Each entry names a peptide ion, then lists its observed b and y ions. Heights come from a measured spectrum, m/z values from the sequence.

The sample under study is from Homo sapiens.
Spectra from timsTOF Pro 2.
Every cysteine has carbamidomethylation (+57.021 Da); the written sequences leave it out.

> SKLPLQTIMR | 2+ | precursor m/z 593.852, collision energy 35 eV
329.218(5) "b3"
426.271(12) "b4"
520.291(12) "y4"
648.350(24) "y5"
761.434(12) "y6"
858.487(100) "y7"
971.571(36) "y8"

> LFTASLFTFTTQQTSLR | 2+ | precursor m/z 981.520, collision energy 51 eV
261.160(46) "b2"
362.207(29) "b3"
375.235(55) "y3"
476.283(65) "y4"
520.277(61) "b5"
604.341(46) "y5"
633.361(51) "b6"
732.400(80) "y6"
780.429(100) "b7"
833.448(42) "y7"
934.495(8) "y8"
1081.564(30) "y9"
1182.611(75) "y10"
1329.680(38) "y11"
1442.764(7) "y12"
1529.796(16) "y13"
1600.833(37) "y14"

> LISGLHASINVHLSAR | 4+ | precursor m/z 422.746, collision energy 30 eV
333.188(18) "y3"
446.272(57) "y4"
583.331(100) "y5"
682.399(74) "y6"
796.442(54) "y7"
996.559(32) "y9"

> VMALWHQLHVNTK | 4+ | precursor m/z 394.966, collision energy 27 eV
362.203(83) "y3"
461.272(33) "y4"
488.770(100) "y8²⁺"
598.331(69) "y5"
638.352(16) "y10²⁺"
665.348(55) "b11²⁺"
673.870(78) "y11²⁺"
711.415(47) "y6"
839.473(43) "y7"
976.532(44) "y8"

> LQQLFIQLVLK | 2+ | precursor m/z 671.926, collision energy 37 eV
242.150(52) "b2"
359.265(52) "y3"
370.208(5) "b3"
472.349(74) "y4"
483.293(40) "b4"
600.408(100) "y5"
630.361(26) "b5"
713.492(95) "y6"
743.445(46) "b6"
860.560(48) "y7"
871.504(21) "b7"
973.644(70) "y8"
984.588(39) "b8"
1083.656(17) "b9"
1101.703(86) "y9"

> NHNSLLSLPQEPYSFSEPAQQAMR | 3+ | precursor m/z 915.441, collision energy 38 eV
366.152(10) "b3"
377.197(26) "y3"
401.205(48) "y7²⁺"
453.184(26) "b4"
488.764(12) "b9²⁺"
505.255(17) "y4"
509.243(26) "y9²⁺"
552.793(22) "b10²⁺"
566.268(24) "b5"
582.777(26) "y10²⁺"
617.315(30) "b11²⁺"
626.293(19) "y11²⁺"
633.314(26) "y5"
665.841(26) "b12²⁺"
679.352(54) "b6"
704.351(18) "y6"
747.373(30) "b13²⁺"
756.351(64) "y13²⁺"
766.384(33) "b7"
790.889(29) "b14²⁺"
801.404(100) "y7"
820.872(37) "y14²⁺"
864.423(23) "b15²⁺"
879.468(72) "b8"
907.939(25) "b16²⁺"
930.446(30) "y8"
933.428(47) "y16²⁺"
972.460(24) "b17²⁺"
976.521(15) "b9"
989.970(24) "y17²⁺"
1017.478(36) "y9"
1020.987(15) "b18²⁺"
1033.486(20) "y18²⁺"
1090.028(20) "y19²⁺"
1104.580(14) "b10"
1120.535(24) "b20²⁺"
1164.547(29) "y10"
1184.564(17) "b21²⁺"
1220.082(32) "b22²⁺"
1233.622(9) "b11"
1251.579(18) "y11"
1315.637(19) "y23²⁺"
1414.642(14) "y12"
1511.695(5) "y13"

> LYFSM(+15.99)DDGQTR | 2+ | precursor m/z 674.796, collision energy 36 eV
277.155(36) "b2"
404.225(45) "y3"
424.223(96) "b3"
461.247(60) "y4"
576.274(34) "y5"
691.301(53) "y6"
773.317(24) "b6"
838.336(27) "y7"
925.368(100) "y8"
1072.436(99) "y9"
1073.424(43) "b9"
1235.500(20) "y10"

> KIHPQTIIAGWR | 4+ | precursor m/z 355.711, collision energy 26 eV
242.186(45) "b2"
302.682(37) "b5²⁺"
361.198(46) "y2"
379.245(38) "b3"
409.748(25) "b7²⁺"
418.220(84) "y3"
489.257(100) "y4"
521.296(3) "y9²⁺"
602.341(19) "y5"
604.357(24) "b5"
705.404(42) "b6"
816.473(35) "y7"
818.488(32) "b7"

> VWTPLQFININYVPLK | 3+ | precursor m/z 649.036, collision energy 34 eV
357.250(75) "y3"
619.381(100) "y5"
725.398(70) "b6"
733.424(90) "y6"
846.508(35) "y7"
872.466(64) "b7"
960.551(22) "y8"
1099.594(30) "b9"

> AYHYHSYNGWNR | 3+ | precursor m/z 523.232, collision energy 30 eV
289.162(39) "y2"
336.648(54) "b5²⁺"
372.167(31) "b3"
380.164(58) "b6²⁺"
461.696(32) "b7²⁺"
475.241(28) "y3"
517.234(50) "y8²⁺"
532.263(70) "y4"
535.230(19) "b4"
598.765(25) "y9²⁺"
646.306(62) "y5"
667.295(100) "y10²⁺"
672.289(47) "b5"
748.826(35) "y11²⁺"
759.321(53) "b6"
809.369(38) "y6"
896.401(50) "y7"
922.384(19) "b7"
1033.460(25) "y8"
1093.449(26) "b9"
1196.523(9) "y9"

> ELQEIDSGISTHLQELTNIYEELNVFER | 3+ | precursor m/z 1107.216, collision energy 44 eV
371.193(45) "b3"
451.230(68) "y3"
815.378(60) "b7"
840.907(79) "b15²⁺"
906.468(49) "y7"
947.973(52) "b17²⁺"
1004.995(100) "b18²⁺"
1061.537(83) "b19²⁺"
1143.068(78) "b20²⁺"
1168.082(59) "y19²⁺"
1198.574(84) "y9"
1328.653(47) "b23²⁺"
1425.701(21) "y11"
1526.749(69) "y12"